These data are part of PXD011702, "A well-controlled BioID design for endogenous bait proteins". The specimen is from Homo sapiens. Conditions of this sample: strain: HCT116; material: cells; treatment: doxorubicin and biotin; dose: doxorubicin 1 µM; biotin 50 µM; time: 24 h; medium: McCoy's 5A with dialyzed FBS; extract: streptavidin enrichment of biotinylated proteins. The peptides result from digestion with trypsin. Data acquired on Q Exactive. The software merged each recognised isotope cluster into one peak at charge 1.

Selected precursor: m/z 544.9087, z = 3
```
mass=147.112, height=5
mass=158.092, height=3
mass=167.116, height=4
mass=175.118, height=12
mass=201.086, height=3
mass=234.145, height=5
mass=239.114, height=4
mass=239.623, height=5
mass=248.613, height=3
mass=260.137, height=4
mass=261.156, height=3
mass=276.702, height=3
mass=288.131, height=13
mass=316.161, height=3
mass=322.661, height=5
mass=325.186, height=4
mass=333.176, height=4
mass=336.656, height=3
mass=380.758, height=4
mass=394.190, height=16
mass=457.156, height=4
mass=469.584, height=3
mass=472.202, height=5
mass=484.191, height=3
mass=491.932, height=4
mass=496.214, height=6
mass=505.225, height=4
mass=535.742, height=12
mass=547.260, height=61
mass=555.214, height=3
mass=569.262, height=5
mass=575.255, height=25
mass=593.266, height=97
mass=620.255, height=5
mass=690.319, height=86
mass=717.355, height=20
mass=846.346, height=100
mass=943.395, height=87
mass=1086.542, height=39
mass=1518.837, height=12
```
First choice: HKDDPPPPEDDENK
Probability correct: 99%
PTMs: none | Theoretical neutral mass: 1631.7063 Da | Matched intensity: 68% | Cleavages seen: 8 of 13 | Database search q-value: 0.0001 | Source protein: S-phase kinase-associated protein 1 (SKP1, P63208) | Measured neutral mass: 1631.704 Da
Assigned peaks: 147.112: y1, 261.156: y2, 505.225: y4, 620.255: y5, 846.346: y7, 943.395: y8, 472.202: y8(2+), 569.262: y10(2+), 496.214: b4, 248.613: b4(2+), 593.266: b5, 690.319: b6, 394.190: b7(2+), 575.255: b5-H2O, 288.131: b5-H2O(2+), 336.656: b6-H2O(2+), 457.156: int(PEDD)